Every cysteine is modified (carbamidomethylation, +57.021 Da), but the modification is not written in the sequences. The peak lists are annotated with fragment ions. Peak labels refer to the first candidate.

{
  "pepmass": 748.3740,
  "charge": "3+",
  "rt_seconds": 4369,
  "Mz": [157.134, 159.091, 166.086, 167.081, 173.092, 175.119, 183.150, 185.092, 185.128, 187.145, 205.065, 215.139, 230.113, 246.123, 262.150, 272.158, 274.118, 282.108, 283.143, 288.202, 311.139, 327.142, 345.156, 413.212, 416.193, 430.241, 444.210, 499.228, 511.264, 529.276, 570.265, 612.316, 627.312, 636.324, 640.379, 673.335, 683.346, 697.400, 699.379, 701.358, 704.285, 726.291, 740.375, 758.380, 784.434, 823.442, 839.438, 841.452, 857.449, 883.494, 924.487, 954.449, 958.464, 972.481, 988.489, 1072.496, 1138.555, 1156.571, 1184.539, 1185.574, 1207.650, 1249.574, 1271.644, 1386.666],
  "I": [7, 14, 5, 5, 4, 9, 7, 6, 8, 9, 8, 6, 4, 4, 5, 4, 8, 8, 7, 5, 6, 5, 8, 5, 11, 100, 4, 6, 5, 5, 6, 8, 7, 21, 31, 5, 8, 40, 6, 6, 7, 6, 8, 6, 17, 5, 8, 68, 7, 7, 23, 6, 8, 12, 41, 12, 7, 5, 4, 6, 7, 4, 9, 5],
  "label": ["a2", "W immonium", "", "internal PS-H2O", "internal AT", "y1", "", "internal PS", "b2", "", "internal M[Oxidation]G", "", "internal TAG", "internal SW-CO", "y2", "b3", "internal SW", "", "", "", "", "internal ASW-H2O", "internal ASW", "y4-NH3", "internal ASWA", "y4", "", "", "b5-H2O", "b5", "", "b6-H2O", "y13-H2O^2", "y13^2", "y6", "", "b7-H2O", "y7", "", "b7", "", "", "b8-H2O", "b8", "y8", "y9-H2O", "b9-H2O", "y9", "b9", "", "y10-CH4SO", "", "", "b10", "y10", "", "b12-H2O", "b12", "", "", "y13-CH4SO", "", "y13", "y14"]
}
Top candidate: IASWATAGVDPSVM[Oxidation]GSGPIPASR, 99%
PTMs: oxidation on M14; Chemical formula: C97H155N27O32S; Monoisotopic mass: 2242.1052 Da; Precursor mass error: -2.2 ppm; Share of listed intensity explained: 81%; Cleavages seen: 16 of 22; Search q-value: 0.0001; Protein match: Beta-ketothiolase (LMG27198_11200, A0A9W6GS91); Protein positions: 275-297; Neutral mass: 2242.100 Da; Order not shown by the fragments: I1-A2, W4-A5, T6-A7, P11-S12, P18-I19, P20-A21

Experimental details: Organism of origin: Methylocystis hydrogenophila. enzyme=trypsin. Instrument | Q Exactive.